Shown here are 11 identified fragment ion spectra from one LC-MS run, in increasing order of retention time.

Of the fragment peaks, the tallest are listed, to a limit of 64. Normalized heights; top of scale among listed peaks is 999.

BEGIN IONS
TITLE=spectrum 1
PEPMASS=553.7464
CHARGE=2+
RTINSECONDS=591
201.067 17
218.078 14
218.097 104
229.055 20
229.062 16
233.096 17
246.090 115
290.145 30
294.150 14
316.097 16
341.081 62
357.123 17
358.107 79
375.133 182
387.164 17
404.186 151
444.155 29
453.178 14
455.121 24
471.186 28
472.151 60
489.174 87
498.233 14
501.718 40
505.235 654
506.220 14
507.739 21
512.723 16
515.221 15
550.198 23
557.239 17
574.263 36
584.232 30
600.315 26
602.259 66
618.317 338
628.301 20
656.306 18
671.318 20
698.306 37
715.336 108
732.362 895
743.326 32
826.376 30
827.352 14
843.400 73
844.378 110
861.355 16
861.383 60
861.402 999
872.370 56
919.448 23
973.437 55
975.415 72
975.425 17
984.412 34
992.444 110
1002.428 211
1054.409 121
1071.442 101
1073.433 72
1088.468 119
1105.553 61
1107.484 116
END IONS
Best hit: NMENLTNDR
Est. probability: 99%
Modifications: none
Error: -3.6 ppm
Source protein: Glycoside hydrolase family 31 (Amuc_1008, B2UQU9)
Order not shown by the fragments: D8-R9
Fragment annotation: 290.145 = y2; 404.186 = y3; 505.235 = y4; 618.317 = y5; 732.362 = y6; 861.402 = y7; 992.444 = y8; 246.090 = b2; 375.133 = b3; 489.174 = b4; 602.259 = b5; 387.164 = y3-NH3; 715.336 = y6-NH3; 843.400 = y7-H2O; 844.378 = y7-NH3; 975.415 = y8-NH3; 229.062 = b2-NH3; 357.123 = b3-H2O; 358.107 = b3-NH3; 472.151 = b4-NH3; 218.097 = a2; 574.263 = a5

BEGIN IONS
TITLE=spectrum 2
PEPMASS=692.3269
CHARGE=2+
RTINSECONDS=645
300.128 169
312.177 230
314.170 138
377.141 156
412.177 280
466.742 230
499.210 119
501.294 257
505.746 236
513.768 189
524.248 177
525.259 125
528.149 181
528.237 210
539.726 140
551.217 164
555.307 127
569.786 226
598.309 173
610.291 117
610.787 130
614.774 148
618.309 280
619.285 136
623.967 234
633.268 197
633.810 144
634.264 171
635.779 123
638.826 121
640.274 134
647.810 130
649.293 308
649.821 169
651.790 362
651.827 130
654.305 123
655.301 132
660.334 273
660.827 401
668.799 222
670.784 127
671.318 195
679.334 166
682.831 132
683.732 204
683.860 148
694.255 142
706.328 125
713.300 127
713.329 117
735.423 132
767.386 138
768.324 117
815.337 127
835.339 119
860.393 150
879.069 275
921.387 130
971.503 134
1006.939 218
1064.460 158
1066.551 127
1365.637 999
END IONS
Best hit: M[+15.9949]EHSVIFPDHR
Est. probability: 90%
Modifications: oxidation on M1
Error: -0.6 ppm
Source protein: Aldo/keto reductase (Amuc_1775, B2UMN7)
Order not shown by the fragments: M1-I6, P8-D9, H10-R11
Fragment annotation: 312.177 = y2; 524.248 = y4; 671.318 = y5; 713.329 = b6; 860.393 = b7; 654.305 = y5-NH3; 767.386 = y6-NH3; 610.291 = y10-NH3++; 610.787 = y10-NH3++ 13C

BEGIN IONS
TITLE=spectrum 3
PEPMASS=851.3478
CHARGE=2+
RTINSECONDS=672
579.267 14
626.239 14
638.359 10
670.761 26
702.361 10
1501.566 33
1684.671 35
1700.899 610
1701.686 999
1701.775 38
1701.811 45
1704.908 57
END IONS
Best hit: SLYSHQC[+57.0215]C[+57.0215]SPC[+57.0215]FR
Est. probability: 90%
Modifications: carbamidomethylation on C7, carbamidomethylation on C8 and carbamidomethylation on C11
Error: -2.8 ppm
Source protein: Lipid A biosynthesis acyltransferase (Amuc_1541, B2ULH5)
Order not shown by the fragments: S1-L2, Y3-S4, H5-S9, P10-R13
Fragment annotation: 579.267 = y4; 626.239 = y9++; 1501.566 = y11; 1701.686 = precursor

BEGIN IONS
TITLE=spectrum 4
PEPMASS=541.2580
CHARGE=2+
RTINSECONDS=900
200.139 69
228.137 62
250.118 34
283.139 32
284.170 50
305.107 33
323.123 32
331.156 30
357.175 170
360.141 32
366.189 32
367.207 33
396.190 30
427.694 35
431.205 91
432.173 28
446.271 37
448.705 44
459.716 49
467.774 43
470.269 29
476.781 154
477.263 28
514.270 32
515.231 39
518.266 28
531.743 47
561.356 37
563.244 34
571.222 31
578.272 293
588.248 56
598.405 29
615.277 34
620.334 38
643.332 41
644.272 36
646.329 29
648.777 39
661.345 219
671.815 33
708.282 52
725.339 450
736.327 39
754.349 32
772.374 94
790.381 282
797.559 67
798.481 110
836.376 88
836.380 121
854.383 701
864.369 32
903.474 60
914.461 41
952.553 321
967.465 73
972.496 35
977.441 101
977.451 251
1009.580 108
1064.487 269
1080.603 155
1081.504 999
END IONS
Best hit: NLEFFM[+15.9949]HK
Est. probability: 99%
Modifications: oxidation on M6
Error: -4.4 ppm
Source protein: Uncharacterized protein (Amuc_1786, B2UMP8)
Order not shown by the fragments: H7-K8
Fragment annotation: 284.170 = y2; 431.205 = y3; 578.272 = y4; 725.339 = y5; 854.383 = y6; 427.694 = y6++; 967.465 = y7; 357.175 = b3; 367.207 = y3-CH4SO; 661.345 = y5-CH4SO; 790.381 = y6-CH4SO; 836.376 = y6-H2O; 200.139 = a2; 1081.504 = precursor; 571.222 = EFFM[+15.9949] internal

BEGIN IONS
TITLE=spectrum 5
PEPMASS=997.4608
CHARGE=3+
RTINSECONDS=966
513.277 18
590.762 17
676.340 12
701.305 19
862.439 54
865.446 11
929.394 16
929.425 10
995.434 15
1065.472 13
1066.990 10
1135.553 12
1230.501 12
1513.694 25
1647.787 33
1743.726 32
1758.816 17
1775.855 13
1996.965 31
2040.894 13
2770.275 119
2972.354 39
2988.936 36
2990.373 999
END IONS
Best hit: GYPETSHSGDAIQGLDDISNASVYHAGTK
Est. probability: 90%
Modifications: none
Error: -2.8 ppm
Source protein: Phosphoribosylamine--glycine ligase (purD, B2UN65)
Order not shown by the fragments: G1-Y2, P3-I12, G14-L15, I18-A21, S22-V23, H25-K29
Fragment annotation: 513.277 = y5; 676.340 = y6; 862.439 = y8; 1647.787 = y16; 1775.855 = y17; 2770.275 = y27; 1513.694 = b15; 1743.726 = b17; 1758.816 = y17-NH3; 2040.894 = b20-NH3; 2990.373 = precursor

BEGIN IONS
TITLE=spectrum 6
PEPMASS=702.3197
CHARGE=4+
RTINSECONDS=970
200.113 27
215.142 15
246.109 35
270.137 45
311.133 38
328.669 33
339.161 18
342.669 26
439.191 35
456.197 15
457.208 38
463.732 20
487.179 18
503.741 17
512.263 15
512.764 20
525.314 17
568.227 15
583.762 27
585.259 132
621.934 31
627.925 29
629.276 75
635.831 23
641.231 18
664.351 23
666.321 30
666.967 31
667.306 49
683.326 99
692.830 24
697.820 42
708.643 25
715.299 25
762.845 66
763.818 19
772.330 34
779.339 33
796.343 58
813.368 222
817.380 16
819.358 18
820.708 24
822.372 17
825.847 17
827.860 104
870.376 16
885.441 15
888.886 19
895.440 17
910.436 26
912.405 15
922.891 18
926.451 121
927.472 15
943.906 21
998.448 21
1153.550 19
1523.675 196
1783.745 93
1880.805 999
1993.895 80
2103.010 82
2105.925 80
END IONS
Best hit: EAQQQVELPEMELDC[+57.0215]PSC[+57.0215]HAHGLK
Est. probability: 90%
Modifications: carbamidomethylation on C15 and carbamidomethylation on C18
Error: -0.8 ppm
Source protein: DNA topoisomerase (Amuc_0898, B2UQJ6)
Order not shown by the fragments: E1-Q4, V6-E7, L13-D14, P16-H19, A20-K24
Fragment annotation: 525.314 = y5; 503.741 = y9++; 583.762 = y10++; 697.820 = y12++; 1523.675 = y13; 827.860 = y14++; 1783.745 = y15; 1880.805 = y16; 1993.895 = y17; 457.208 = b4; 585.259 = b5; 813.368 = b7; 926.451 = b8; 819.358 = y14-NH3++; 2105.925 = y18-NH3; 311.133 = b3-H2O; 439.191 = b4-H2O; 568.227 = b5-NH3; 666.321 = b6-H2O; 667.306 = b6-NH3; 796.343 = b7-NH3; 715.299 = PEMELD internal

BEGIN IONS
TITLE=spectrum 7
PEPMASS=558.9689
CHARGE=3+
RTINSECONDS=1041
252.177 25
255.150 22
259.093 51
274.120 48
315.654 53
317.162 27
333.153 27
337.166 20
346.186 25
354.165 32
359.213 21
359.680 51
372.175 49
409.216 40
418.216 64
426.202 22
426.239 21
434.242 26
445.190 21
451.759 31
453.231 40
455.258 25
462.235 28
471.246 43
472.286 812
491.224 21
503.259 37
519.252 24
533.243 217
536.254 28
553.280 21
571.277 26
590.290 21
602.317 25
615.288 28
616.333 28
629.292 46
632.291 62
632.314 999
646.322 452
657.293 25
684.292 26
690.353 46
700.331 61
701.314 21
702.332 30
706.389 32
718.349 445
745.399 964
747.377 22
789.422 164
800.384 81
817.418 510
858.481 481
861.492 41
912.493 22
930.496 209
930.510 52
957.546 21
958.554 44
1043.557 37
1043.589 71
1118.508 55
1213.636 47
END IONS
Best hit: GKEFGQAVIIC[+57.0215]PSLR
Est. probability: 99%
Modifications: carbamidomethylation on C11
Error: -4.4 ppm
Source protein: Uncharacterized protein (Amuc_0536, B2UP04)
Order not shown by the fragments: G1-F4, Q6-A7, P12-R15
Fragment annotation: 472.286 = y4; 632.314 = y5; 745.399 = y6; 858.481 = y7; 957.546 = y8; 462.235 = b4; 519.252 = b5; 718.349 = b7; 359.680 = b7++; 817.418 = b8; 409.216 = b8++; 930.510 = b9; 1043.589 = b10; 602.317 = b11++; 455.258 = y4-NH3; 615.288 = y5-NH3; 629.292 = b6-H2O; 700.331 = b7-H2O; 701.314 = b7-NH3; 800.384 = b8-NH3; 912.493 = b9-H2O; 434.242 = a4; 690.353 = a7; 789.422 = a8; 274.120 = IC[+57.0215] internal; 333.153 = FGQ internal

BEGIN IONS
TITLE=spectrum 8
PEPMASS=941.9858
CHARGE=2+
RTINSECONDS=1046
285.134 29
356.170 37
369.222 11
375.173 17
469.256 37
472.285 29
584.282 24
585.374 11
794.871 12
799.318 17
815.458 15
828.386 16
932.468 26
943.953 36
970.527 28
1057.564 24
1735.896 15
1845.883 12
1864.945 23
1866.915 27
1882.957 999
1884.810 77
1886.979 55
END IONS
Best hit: FHAINGADLETEIPVTR
Est. probability: 90%
Modifications: none
Error: -0.8 ppm
Source protein: 2-C-methyl-D-erythritol 4-phosphate cytidylyltransferase (ispD, A0AAP8NMG9)
Order not shown by the fragments: N5-E10, T11-E12, P14-R17
Fragment annotation: 472.285 = y4; 585.374 = y5; 815.458 = y7; 1735.896 = y16; 285.134 = b2; 356.170 = b3; 469.256 = b4; 1882.957 = precursor

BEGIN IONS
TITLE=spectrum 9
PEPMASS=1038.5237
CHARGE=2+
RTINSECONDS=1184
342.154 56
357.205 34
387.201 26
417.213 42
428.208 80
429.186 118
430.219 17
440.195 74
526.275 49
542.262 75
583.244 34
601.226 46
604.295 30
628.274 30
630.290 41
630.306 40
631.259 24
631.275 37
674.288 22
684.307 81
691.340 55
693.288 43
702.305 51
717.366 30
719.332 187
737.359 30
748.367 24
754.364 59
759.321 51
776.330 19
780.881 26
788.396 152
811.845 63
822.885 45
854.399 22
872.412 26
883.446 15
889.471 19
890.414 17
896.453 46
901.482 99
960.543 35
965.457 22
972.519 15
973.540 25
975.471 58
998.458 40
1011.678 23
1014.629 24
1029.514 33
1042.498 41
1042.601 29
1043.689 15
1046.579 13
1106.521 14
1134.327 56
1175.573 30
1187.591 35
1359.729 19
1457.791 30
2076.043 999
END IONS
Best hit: GLFSNEAGLGSAAIASAAAQNR
Est. probability: 90%
Modifications: none
Error: -3.2 ppm
Source protein: Amino acid carrier protein (Amuc_0040, B2UL98)
Order not shown by the fragments: G1-A7, G8-L9, G10-A12, S16-A19, Q20-R22
Fragment annotation: 417.213 = y3; 717.366 = y7; 788.396 = y8; 901.482 = y9; 972.519 = y10; 1187.591 = y13; 719.332 = b7; 1175.573 = b13; 542.262 = y5-NH3; 387.201 = b4-H2O; 630.290 = b6-H2O; 631.275 = b6-NH3; 702.305 = b7-NH3; 759.321 = b8-NH3; 872.412 = b9-NH3; 691.340 = a7; 1029.514 = precursor-H2O++; 2076.043 = precursor

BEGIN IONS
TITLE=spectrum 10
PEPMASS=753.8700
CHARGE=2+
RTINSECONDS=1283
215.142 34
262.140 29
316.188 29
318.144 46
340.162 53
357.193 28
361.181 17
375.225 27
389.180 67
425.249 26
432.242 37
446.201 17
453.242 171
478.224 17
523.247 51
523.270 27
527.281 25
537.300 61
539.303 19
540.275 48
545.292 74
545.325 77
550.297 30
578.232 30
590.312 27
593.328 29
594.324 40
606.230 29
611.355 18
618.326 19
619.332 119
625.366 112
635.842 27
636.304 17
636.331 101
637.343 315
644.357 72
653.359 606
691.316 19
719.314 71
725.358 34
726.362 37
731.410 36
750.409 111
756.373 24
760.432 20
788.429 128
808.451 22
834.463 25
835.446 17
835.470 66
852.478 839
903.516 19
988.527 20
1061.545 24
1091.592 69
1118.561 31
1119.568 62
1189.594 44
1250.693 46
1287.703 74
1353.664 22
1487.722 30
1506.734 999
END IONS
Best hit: GPYAGC[+57.0215]IGWLGLDK
Est. probability: 90%
Modifications: carbamidomethylation on C6
Error: -5.5 ppm
Source protein: Anthranilate synthase (Amuc_1531, B2ULG5)
Order not shown by the fragments: P2-Y3, D13-K14
Fragment annotation: 262.140 = y2; 375.225 = y3; 432.242 = y4; 545.325 = y5; 731.410 = y6; 788.429 = y7; 1061.545 = y9; 1118.561 = y10; 1189.594 = y11; 725.358 = y13++; 318.144 = b3; 389.180 = b4; 446.201 = b5; 606.230 = b6; 719.314 = b7; 578.232 = a6; 691.316 = a7; 1506.734 = precursor

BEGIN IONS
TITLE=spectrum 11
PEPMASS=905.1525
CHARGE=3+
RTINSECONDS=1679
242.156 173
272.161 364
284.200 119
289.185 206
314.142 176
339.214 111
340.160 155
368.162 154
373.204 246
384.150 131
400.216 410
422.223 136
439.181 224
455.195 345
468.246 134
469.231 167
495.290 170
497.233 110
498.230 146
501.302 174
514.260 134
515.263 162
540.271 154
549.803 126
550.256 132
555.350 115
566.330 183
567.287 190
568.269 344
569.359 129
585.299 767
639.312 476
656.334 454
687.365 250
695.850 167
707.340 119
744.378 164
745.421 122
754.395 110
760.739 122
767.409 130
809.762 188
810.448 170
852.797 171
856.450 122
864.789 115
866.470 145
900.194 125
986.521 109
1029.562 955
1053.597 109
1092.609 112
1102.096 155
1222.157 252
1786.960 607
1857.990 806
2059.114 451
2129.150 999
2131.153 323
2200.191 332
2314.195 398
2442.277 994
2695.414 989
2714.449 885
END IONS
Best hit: SALQNAASIAGLLLTTEC[+57.0215]VIADKPEK
Est. probability: 90%
Modifications: carbamidomethylation on C18
Error: -0.4 ppm
Source protein: Chaperonin GroEL (groEL, B2UKV8)
Order not shown by the fragments: S1-L3, S8-I9, G11-L14, T15-I20, A21-D22, P24-K26
Fragment annotation: 373.204 = y3; 501.302 = y4; 687.365 = y6; 695.850 = y12++; 1786.960 = y16; 1857.990 = y17; 1029.562 = y19++; 2129.150 = y20; 2200.191 = y21; 2314.195 = y22; 2442.277 = y23; 272.161 = b3; 400.216 = b4; 514.260 = b5; 585.299 = b6; 656.334 = b7; 856.450 = b9; 497.233 = b5-NH3; 567.287 = b6-H2O; 568.269 = b6-NH3; 639.312 = b7-NH3

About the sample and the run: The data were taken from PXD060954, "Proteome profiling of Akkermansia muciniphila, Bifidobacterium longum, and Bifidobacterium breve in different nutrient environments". Sample from Akkermansia muciniphila ATCC BAA-835. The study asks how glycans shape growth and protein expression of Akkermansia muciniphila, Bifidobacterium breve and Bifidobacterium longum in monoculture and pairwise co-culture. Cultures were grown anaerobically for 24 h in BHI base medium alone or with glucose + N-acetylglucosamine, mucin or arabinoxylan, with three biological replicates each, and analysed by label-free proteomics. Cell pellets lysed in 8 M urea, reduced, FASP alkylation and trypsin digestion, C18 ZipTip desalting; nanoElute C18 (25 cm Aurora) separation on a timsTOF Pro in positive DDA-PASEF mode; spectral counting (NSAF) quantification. Experimental condition: strain: ATCC BAA-835; treatment: monoculture; medium: BHI base medium; material: cell pellet; time: 24 h. The protease here was trypsin. Instrument for these spectra: timsTOF Pro.